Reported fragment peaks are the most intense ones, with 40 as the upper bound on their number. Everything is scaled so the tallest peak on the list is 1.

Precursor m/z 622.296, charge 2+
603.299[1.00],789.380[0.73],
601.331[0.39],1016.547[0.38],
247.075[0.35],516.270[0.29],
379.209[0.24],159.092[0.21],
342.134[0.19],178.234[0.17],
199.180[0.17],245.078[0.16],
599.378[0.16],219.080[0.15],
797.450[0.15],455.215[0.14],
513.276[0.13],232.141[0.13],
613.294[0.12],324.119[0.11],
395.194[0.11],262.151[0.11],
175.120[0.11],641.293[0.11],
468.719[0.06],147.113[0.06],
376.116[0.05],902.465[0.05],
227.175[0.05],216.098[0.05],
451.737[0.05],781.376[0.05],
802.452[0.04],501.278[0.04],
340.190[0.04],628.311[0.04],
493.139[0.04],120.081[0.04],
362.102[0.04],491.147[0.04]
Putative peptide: (-17.03)-QTELWSHFGR (prob. 99%)
Modifications: cyclisation to pyroglutamate on the N-terminus
Elemental formula: C57H78N16O16
Monoisotopic mass: 1242.5782 Da
Matched intensity: 55%
Backbone bonds with an ion: 7 of 9
Neutral mass: 1242.577 Da
Residues the ladder does not order: Q1-E3
Fragment ions: 120.081 is immonium F; 159.092 is immonium W; 175.120 is y1; 232.141 is y2; 324.119 is b3-H2O; 342.134 is b3; 379.209 is y3; 395.194 is y6++; 451.737 is y7++; 455.215 is b4; 516.270 is y4; 603.299 is y5; 613.294 is precursor-H2O++; 641.293 is b5; 789.380 is y6; 902.465 is y7

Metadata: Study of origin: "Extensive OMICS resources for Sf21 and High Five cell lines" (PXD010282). The study covers Spodoptera frugiperda and Trichoplusia ni. Sample conditions: strain: High Five; material: cells; extract: tryptic peptides, high pH reversed-phase prefractionated; method: MaxQuant Andromeda peak list, HCD FTMS. Enzymatic digestion was performed using trypsin. Peaks come from MaxQuant's processed lists, in which most multiply charged fragments are given as 1+.